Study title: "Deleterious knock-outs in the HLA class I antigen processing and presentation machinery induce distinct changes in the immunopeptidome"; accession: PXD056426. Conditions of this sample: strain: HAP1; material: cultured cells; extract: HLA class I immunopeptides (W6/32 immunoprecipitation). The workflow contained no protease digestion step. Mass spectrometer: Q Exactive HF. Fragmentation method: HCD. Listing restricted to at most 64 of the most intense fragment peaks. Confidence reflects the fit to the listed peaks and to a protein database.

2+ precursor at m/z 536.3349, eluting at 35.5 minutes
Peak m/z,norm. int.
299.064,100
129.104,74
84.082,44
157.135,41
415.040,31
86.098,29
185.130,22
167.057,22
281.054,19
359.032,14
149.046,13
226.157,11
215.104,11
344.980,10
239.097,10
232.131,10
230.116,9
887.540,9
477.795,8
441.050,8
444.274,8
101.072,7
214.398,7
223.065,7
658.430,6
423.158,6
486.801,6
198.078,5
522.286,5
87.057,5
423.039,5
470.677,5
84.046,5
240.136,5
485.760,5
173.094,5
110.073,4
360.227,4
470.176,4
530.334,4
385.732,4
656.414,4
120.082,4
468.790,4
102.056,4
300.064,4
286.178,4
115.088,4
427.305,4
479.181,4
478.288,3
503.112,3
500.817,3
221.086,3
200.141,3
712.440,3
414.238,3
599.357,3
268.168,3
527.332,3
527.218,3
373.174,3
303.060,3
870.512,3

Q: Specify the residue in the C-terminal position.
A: Valine, i.e. V.

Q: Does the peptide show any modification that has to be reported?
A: The answer is no.

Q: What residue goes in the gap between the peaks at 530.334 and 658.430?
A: The observed gap, 128.096, agrees with the residue mass of lysine (K), 128.095.

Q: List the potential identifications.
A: {"ALTQKGLKNV": "almost certain"}

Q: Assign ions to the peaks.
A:
| m/z | ion |
|---|---|
| 84.046 | Q-17 immonium |
| 84.082 | K-17 immonium |
| 86.098 | L/I immonium |
| 87.057 | N immonium |
| 101.072 | Q immonium |
| 157.135 | a2 |
| 185.130 | b2 |
| 215.104 | y2-17 |
| 232.131 | y2 |
| 268.168 | b3-18 |
| 286.178 | b3 |
| 360.227 | y3 |
| 414.238 | b4 |
| 427.305 | KGLK internal |
| 444.274 | y8(2+) |
| 468.790 | b9-18(2+) |
| 477.795 | b9(2+) |
| 500.817 | y9(2+) |
| 527.332 | precursor-18(2+) |
| 530.334 | y5 |
| 599.357 | b6 |
| 658.430 | y6 |
| 712.440 | b7 |
| 870.512 | y8-17 |
| 887.540 | y8 |